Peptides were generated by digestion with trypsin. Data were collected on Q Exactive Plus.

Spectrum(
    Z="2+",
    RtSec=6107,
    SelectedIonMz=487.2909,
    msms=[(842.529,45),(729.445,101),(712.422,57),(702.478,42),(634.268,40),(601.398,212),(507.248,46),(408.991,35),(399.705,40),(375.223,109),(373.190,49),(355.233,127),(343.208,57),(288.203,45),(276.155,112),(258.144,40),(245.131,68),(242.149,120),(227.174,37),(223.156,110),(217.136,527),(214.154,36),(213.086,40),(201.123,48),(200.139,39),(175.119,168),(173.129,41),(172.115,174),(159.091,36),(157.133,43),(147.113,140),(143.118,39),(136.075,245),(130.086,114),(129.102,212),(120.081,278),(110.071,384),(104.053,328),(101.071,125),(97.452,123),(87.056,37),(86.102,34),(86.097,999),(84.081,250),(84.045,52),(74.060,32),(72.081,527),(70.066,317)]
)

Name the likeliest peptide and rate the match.
MLQLLVEK
How sure: near certain
Also possible: nothing close

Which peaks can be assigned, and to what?
imm. V 72.081, imm. E-H2O 84.045, imm. K-NH3 84.081, imm. L/I 86.097, imm. Q 101.071, imm. M 104.053, y1-H2O 129.102, y1-NH3 130.086, y1 147.113, int(LQ-CO) 214.154, a2 217.136, int(LL) 227.174, int(LQ) 242.149, b2 245.131, y2-H2O 258.144, y2 276.155, int(LQL) 355.233, b3 373.190, y3 375.223, y5 601.398, y6-NH3 712.422, y6 729.445, y7 842.529

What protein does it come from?
26S proteasome regulatory subunit RPN1, putative (PBANKA_0303600, A0A509AF33), residues 640 to 647.

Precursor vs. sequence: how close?
-0.6 ppm, based on a calculated m/z of 487.2912.

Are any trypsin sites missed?
Missed cleavages: none.